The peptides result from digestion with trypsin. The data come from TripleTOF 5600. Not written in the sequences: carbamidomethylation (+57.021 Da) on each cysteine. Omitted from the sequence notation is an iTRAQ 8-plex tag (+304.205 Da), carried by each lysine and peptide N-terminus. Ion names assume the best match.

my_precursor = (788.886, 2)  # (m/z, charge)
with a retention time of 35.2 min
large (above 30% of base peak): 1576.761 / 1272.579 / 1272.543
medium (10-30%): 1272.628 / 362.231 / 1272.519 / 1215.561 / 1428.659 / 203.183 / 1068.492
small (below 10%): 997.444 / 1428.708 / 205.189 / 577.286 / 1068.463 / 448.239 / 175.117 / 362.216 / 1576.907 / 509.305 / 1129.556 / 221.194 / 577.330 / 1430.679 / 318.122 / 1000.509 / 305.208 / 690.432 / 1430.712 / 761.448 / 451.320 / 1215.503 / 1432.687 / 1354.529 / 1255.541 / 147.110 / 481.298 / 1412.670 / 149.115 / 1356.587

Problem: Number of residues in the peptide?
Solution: 11 residues in total.

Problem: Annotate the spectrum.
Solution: 175.117: y1; 448.239: y3; 577.286: y4; 997.444: y8; 1068.492: y9; 1215.561: y10; 362.231: b1; 509.305: b2; 1000.509: b7; 1129.556: b8; 318.122: y2-NH3; 481.298: a2

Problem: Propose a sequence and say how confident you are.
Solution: GFAGSFEELCR
Confidence in the match: 0.99
Other candidates: none in contention

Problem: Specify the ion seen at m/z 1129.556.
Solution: The ion b8 accounts for m/z 1129.556: the first 8 residues (GFAGSFEE), charge 1+.

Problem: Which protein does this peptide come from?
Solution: Long-chain-fatty-acid--CoA ligase (ACSL1, A0ABI7X0R7), residues 642 to 652.

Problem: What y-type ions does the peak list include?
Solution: y1, y3, y4, y8, y9 and y10.

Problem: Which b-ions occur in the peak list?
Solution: b1, b2, b7 and b8.